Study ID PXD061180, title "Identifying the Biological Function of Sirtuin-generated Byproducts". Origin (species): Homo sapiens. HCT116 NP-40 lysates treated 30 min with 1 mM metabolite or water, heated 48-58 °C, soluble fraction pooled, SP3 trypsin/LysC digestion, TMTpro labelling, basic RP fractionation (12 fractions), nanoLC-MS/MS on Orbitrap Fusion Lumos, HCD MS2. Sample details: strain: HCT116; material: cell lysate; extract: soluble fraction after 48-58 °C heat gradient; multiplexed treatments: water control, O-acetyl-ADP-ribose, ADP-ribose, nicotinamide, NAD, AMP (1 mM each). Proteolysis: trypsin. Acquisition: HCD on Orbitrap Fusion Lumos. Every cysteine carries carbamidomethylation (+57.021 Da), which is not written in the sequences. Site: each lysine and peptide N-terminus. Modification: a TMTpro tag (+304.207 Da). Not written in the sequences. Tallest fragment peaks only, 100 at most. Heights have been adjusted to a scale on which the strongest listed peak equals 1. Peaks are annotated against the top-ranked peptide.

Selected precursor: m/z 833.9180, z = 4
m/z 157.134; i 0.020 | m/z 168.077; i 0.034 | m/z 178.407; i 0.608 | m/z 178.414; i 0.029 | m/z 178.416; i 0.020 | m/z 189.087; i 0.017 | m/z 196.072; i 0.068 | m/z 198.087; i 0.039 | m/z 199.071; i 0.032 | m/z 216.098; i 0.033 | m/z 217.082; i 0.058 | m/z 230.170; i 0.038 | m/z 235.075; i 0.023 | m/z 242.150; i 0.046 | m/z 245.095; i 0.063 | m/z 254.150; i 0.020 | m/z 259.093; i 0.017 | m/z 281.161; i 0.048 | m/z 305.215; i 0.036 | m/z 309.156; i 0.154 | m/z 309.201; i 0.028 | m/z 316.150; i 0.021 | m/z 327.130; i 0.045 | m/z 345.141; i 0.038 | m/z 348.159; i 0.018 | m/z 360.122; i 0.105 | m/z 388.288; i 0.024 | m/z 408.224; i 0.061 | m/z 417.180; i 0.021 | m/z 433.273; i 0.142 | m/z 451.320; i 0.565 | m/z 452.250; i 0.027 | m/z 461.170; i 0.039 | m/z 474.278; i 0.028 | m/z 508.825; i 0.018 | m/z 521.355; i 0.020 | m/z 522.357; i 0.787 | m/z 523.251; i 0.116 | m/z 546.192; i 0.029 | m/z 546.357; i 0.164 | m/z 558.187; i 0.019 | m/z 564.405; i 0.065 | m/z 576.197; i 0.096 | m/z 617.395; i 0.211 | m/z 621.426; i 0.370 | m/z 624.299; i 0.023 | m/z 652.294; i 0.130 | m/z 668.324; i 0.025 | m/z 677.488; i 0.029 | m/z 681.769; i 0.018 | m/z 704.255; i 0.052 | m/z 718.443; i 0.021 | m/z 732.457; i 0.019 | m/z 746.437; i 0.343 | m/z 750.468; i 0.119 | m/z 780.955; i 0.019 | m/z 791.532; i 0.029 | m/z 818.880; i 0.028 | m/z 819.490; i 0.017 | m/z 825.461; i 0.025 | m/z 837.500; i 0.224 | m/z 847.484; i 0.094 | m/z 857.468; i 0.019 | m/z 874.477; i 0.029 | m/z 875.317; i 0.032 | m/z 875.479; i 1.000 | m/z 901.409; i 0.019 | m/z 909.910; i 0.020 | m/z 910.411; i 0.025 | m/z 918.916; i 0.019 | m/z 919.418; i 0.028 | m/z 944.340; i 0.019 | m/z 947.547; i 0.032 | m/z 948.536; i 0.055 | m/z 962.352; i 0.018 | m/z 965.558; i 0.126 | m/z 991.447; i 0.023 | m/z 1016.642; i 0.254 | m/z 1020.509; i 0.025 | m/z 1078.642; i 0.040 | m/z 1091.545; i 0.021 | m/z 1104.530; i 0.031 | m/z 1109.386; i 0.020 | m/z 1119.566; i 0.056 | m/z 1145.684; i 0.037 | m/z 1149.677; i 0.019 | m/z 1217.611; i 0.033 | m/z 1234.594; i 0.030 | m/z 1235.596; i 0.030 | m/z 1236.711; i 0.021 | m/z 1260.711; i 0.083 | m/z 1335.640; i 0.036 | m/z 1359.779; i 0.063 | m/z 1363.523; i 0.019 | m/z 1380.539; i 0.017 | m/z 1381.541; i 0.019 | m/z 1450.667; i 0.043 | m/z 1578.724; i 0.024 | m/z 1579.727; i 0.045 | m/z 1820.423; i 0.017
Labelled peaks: y1 +K = 451.320, y2 +A = 522.357, y3 +V = 621.426, y4 +E = 750.468, y5 +S = 837.500, y6 +Q = 965.558, y7 +I = 1078.642, y8 +A = 1149.677, y9 +S = 1236.711, b1 +Q = 433.273, b2 +L = 546.357, b3 +A = 617.395, b4 +E = 746.437, b5 +E = 875.479, b7 +PM[+15.9949] = 1119.566, b8 +D = 1234.594, b9 +T = 1335.640, b10 +D = 1450.667, b11 +Q = 1578.724, y4-H2O = 732.457, y5-H2O = 819.490, y6-H2O = 947.547, y6-NH3 = 948.536, y6-H2O++ = 474.278, b5-H2O = 857.468, a4 = 718.443, a5 = 847.484, internal DT-CO = 189.087, internal QS-H2O = 198.087, internal DT-H2O = 199.071, internal QS = 216.098, internal DT = 217.082, internal SM[+15.9949] = 235.075, internal IQ = 242.150, internal PM[+15.9949] = 245.095, internal EE = 259.093, internal SEV = 316.150, internal TDQ-H2O = 327.130, internal TDQ = 345.141, internal SM[+15.9949]L = 348.159, internal PM[+15.9949]D = 360.122, internal PM[+15.9949]DT = 461.170, internal PM[+15.9949]DTD = 576.197, internal PM[+15.9949]DTDQ = 704.255, tag ion = 305.215, b8 M+1 = 1235.596, b11 M+1 = 1579.727
ID: QLAEEPM[+15.9949]DTDQGNSM[+15.9949]LSAIQSEVAK (confidence 99%)
Mods: oxidation on M7 and oxidation on M15
Calculated monoisotopic mass: 3331.6409 Da
Error: +0.6 ppm
Cleavages seen: 19 of 24
Organism: Homo sapiens
Neutral mass: 3331.643 Da
Residues whose order the peaks leave open: P6-M7, G12-L16